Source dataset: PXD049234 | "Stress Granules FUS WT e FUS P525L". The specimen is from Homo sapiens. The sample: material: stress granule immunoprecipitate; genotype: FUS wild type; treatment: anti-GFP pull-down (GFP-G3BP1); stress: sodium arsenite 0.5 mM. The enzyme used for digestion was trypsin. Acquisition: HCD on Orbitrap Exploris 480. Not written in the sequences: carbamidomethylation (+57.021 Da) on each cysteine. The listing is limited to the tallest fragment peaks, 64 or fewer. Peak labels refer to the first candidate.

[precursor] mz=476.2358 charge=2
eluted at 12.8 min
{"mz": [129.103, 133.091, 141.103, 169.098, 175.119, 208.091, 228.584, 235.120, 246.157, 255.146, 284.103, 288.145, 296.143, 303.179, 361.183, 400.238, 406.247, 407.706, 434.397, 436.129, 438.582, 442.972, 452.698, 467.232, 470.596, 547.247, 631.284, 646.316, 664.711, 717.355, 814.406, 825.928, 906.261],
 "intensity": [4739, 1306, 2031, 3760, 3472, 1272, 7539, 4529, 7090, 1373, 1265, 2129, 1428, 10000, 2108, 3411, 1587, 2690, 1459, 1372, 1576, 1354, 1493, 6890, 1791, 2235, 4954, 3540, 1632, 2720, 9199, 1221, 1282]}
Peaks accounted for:
- 175.119: y1
- 303.179: y2
- 547.247: y4
- 646.316: y5
- 717.355: y6
- 814.406: y7
- 407.706: y7++
- 235.120: b2
- 288.145: b3-H2O
- 631.284: b6-H2O
- 467.232: p-H2O++
- 141.103: internal PA-CO
- 169.098: internal PA
Best hit: HPAVEDQR (99%)
Calculated mass: 950.4570 Da; Error: +0.1 ppm; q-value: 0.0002; Protein match: E3 ubiquitin-protein ligase DZIP3 (DZIP3, Q86Y13); Protein positions: 12-19; Organism: Homo sapiens; Neutral mass: 950.457 Da; Order not shown by the fragments: E5-D6